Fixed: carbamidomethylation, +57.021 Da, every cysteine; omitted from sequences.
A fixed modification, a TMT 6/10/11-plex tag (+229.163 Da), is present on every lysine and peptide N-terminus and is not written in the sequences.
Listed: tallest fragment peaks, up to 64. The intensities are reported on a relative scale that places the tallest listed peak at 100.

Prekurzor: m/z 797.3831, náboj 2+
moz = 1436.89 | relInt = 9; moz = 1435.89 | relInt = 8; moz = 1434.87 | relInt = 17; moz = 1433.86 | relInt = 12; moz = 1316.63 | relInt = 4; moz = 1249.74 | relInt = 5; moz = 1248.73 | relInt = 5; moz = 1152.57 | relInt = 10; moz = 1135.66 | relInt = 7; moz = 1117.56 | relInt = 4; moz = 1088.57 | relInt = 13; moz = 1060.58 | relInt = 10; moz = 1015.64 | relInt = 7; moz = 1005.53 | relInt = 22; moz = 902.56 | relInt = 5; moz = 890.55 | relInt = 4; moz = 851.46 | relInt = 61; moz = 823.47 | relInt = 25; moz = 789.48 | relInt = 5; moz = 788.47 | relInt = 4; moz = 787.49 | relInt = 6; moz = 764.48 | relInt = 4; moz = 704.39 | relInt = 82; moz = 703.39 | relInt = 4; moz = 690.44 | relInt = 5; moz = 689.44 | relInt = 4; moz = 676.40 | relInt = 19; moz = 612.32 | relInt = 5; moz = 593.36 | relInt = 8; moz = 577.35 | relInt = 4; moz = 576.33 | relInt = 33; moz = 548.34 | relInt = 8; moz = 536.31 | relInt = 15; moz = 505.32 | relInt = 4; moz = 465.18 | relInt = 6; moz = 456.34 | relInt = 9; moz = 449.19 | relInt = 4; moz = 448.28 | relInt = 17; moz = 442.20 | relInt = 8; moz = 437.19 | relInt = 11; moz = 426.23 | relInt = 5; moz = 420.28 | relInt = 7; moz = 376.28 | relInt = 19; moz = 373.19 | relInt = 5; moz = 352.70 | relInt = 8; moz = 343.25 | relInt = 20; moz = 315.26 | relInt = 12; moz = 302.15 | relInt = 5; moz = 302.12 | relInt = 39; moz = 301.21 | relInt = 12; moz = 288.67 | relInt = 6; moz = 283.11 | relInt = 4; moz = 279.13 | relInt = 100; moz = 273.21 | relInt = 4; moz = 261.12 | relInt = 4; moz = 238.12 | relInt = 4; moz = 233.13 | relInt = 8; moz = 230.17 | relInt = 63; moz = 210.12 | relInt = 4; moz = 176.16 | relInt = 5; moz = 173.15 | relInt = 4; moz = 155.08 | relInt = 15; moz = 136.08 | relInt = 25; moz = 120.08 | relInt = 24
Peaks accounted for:
- 279.13: y2
- 442.20: y3
- 301.21: b1
- 448.28: b2
- 576.33: b3
- 704.39: b4
- 851.46: b5
- 1005.53: b7
- 1152.57: b8
- 261.12: y2-H2O
- 1088.57: b8-CH4SO
- 273.21: a1
- 420.28: a2
- 548.34: a3
- 676.40: a4
- 823.47: a5
- 155.08: int. PG
- 302.12: int. PGM[Oxidation]
- 302.15: int. FPG
- 373.19: int. QFP
- 449.19: int. FPGM[Oxidation]
- 465.18: int. PGM[Oxidation]Y
- 120.08: imm F
- 136.08: imm Y
- 230.17: intact tag
Proposed peptide: AFQQFPGM[Oxidation]YPY
Reliability: strong, 90%
Next best: AFQQFP[Oxidation]GMYPY, very weak, 5%
Positional isomers that this scan does not fully resolve.
Modified residues: oxidation on M8; Molecular formula: C74[13C]4H105N14[15N]O19S; Precursor mass error: -1.3 ppm; Share of listed intensity explained: 69%; Bonds covered: 8 of 10; Protein match: Photosystem II extrinsic protein U (psbU, Q31M07); Location: 67-77; Specificity: one end was not made by the enzyme; Order not fixed by the main ion series: P6-G7, P10-Y11

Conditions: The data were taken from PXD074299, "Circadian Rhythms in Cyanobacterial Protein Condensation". In terms of species, the sample is from Synechococcus elongatus PCC 7942 = FACHB-805. Conditions of this sample: strain: PCC 7942; time: dusk; extract: insoluble pellet fraction. Enzyme: trypsin. For these measurements the instrument was Orbitrap Fusion Lumos and fragmentation was done by HCD.